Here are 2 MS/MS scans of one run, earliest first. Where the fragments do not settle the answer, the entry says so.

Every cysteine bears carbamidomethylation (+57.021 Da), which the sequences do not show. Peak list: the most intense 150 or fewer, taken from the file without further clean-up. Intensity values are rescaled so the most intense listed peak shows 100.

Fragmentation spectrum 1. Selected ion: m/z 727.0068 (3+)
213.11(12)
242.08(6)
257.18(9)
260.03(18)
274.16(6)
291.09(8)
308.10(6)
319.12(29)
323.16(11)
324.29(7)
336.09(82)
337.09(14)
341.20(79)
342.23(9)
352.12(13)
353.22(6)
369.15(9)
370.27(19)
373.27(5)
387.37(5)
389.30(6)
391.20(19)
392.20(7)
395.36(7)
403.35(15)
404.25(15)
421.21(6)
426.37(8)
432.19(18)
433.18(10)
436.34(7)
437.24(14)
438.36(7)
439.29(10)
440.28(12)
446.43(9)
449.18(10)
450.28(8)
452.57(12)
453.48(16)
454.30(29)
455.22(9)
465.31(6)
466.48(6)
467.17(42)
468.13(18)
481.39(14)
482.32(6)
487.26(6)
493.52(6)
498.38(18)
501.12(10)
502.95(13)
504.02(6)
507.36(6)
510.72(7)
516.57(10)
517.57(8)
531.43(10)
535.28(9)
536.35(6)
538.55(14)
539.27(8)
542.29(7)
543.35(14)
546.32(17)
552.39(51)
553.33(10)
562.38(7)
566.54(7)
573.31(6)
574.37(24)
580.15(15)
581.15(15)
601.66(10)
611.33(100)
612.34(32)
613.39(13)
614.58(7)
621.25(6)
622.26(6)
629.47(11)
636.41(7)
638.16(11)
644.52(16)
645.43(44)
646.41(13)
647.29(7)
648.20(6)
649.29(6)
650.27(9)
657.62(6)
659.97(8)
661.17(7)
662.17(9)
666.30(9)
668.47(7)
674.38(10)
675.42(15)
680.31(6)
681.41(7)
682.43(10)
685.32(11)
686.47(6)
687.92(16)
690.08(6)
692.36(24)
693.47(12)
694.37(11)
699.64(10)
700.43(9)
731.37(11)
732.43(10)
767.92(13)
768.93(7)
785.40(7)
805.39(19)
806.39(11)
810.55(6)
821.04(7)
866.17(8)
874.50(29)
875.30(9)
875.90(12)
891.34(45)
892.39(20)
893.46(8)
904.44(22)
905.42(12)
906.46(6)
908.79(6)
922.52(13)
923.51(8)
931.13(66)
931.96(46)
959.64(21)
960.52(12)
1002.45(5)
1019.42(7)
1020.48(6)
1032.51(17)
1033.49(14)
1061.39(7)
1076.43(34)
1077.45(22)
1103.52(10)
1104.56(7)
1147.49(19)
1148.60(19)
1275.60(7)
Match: M[Oxidation]REIVCVQAGQCGNQIGS[Formyl]K (90%)
PTMs: oxidation on M1 and formylation on S18
Order not fixed by the main ion series: M1-I4, N14-Q15, S18-K19
Annotated peaks: 319.12 is y3; 323.16 is b5^2; 403.35 is b6^2; 432.19 is y4; 542.29 is y5-18; 543.35 is b9-18^2 or y5-17; 546.32 is b4; 552.39 is b9^2; 574.37 is y11^2; 674.38 is y6; 687.92 is y13^2; 731.37 is y7; 767.92 is y14^2; 805.39 is b6; 806.39 is b6 iso1; 891.34 is y8; 892.39 is y8 iso1; 904.44 is b7; 905.42 is b7 iso1; 931.13 is b16^2; 959.64 is b17^2; 1002.45 is y9-17; 1019.42 is y9; 1020.48 is y9 iso1; 1032.51 is b8; 1076.43 is y10; 1077.45 is y10 iso1; 1103.52 is b9; 1104.56 is b9 iso1; 1147.49 is y11; 1275.60 is y12

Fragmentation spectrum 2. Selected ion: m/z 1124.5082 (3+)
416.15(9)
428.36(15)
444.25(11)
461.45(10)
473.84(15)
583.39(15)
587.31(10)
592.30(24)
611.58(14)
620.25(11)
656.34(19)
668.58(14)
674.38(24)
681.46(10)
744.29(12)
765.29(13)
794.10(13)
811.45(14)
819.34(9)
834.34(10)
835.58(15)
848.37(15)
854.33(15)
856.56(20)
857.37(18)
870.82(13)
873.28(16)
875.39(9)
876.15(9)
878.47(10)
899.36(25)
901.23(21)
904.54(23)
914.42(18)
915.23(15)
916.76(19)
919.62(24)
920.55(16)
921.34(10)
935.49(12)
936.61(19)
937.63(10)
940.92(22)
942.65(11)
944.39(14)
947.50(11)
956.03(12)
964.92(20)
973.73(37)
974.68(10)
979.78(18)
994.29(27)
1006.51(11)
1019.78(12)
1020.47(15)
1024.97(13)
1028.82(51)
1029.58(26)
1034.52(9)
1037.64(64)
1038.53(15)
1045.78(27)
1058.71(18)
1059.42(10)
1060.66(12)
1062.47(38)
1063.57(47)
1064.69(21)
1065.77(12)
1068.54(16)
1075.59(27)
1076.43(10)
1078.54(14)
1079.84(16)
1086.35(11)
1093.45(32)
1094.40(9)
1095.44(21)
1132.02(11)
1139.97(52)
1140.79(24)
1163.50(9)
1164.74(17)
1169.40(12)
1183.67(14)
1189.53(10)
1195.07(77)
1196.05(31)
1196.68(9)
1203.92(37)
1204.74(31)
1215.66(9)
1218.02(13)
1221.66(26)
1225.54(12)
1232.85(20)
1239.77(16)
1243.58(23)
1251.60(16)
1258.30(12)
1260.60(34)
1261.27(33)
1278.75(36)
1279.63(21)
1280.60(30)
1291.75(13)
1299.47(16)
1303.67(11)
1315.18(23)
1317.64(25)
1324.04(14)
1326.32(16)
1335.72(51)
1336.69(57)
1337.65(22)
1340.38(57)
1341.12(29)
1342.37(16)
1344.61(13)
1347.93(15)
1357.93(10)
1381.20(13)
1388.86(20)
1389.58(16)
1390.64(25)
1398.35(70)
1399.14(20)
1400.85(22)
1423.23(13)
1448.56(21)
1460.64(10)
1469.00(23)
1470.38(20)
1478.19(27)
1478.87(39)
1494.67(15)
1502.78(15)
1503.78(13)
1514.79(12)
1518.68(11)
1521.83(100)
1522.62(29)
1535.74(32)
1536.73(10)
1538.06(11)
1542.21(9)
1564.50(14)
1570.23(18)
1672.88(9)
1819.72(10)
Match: EAESCDCLQGFQ[Deamidated]ICHSLGGGTGSGMGTLLISK (80%) / EAESCDCLQ[Deamidated]GFQICHSLGGGTGSGMGTLLISK (15%)
Annotated peaks (first sequence): 674.38 is y6; 919.62 is y9; 920.55 is y9 iso1; 973.73 is y20^2; 1006.51 is y10; 1063.57 is y11; 1064.69 is y11 iso1; 1093.45 is b9; 1094.40 is b9 iso1; 1139.97 is y23^2; 1164.74 is y12; 1183.67 is b22^2; 1203.92 is y24^2; 1221.66 is y13; 1260.60 is y25^2; 1278.75 is y14; 1279.63 is y14 iso1; 1335.72 is y15; 1340.38 is y26^2 or b26-18^2; 1398.35 is y27^2; 1478.19 is y28^2; 1521.83 is y29^2; 1535.74 is y17; 1536.73 is y17 iso1; 1672.88 is y18; 1819.72 is b15-17

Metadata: The sample was prepared from Trypanosoma cruzi Dm28c. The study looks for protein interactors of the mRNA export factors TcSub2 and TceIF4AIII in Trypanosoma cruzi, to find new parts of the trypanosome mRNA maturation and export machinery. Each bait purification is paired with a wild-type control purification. Conditions of this sample: strain: Dm28c; genotype: wild type. Proteins were subjected to digestion with trypsin. Instrument | LTQ Orbitrap XL ETD. MS2 resolution: low (0.5 m/z tolerance).